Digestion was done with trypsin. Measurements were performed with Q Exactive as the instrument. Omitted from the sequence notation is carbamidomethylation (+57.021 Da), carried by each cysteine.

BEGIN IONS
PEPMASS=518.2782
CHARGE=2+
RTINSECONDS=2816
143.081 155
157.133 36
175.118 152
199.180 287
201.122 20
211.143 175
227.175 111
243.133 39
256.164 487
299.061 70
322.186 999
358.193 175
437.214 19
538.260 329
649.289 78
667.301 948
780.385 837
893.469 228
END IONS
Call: AALLETDFR (99%)
Formula: C46H74N12O15
Mass error: +2.1 ppm
Backbone bonds with an ion: 7 of 8
Measured neutral mass: 1034.542 Da
Peak identities: 322.186 [y2+]; 667.301 [y5+]; 780.385 [y6+]; 256.164 [b3+]; 538.260 [y4+]; 199.180 [LL-CO internal]; 893.469 [y7+]; 143.081 [b2+]; 175.118 [y1+]; 227.175 [LL internal]; 649.289 [y5-H2O+]; 243.133 [LE internal]; 437.214 [y3+]